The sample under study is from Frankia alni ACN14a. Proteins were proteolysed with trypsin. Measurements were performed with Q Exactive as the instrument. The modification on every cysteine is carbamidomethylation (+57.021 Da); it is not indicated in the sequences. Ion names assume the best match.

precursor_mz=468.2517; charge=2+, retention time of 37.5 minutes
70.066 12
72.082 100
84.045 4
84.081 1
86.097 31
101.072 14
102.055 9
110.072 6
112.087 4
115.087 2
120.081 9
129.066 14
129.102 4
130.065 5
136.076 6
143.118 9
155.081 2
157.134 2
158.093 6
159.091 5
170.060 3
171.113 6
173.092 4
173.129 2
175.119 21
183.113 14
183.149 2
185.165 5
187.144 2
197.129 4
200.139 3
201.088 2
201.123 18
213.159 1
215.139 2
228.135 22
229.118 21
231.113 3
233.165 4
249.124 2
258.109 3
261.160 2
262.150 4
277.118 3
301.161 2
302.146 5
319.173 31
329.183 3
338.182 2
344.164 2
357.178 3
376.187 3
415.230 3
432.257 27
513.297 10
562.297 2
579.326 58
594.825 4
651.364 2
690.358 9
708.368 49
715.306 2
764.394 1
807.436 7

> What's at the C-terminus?
Arginine, i.e. R.

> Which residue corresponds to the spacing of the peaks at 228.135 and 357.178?
The gap comes to 129.043. The residue that fits is glutamate (E), residue mass 129.043.

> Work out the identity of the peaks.
175.119: y1 +R, 262.150: y2 +S, 319.173: y3 +G, 432.257: y4 +L, 579.326: y5 +F, 708.368: y6 +E, 807.436: y7 +V, 129.066: b2 +GA, 228.135: b3 +V, 357.178: b4 +E, 158.093: y1-NH3, 301.161: y3-H2O, 302.146: y3-NH3, 415.230: y4-NH3, 562.297: y5-NH3, 690.358: y6-H2O, 101.072: a2, 200.139: a3, 329.183: a4, 143.118: internal AV-CO, 171.113: internal AV, 201.123: internal VE-CO, 229.118: internal VE, 233.165: internal FL-CO, 249.124: internal EF-CO, 261.160: internal FL, 277.118: internal EF, 376.187: internal VEF, 72.082: imm(V), 84.045: imm(E-H2O), 86.097: imm(L/I), 102.055: imm(E), 112.087: imm(R-NH3), 120.081: imm(F)

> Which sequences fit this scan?
GAVEFLGSR
Certainty: 99%
Alternatives: none found

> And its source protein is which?
Glutamate permease (gltK, Q0RDW8), residues 228 to 236.

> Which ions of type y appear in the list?
y1, y2, y3, y4, y5, y6 and y7.

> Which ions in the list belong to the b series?
b2, b3 and b4.

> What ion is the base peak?
The annotation at m/z 72.082 is imm(V), which stands for the immonium ion of valine.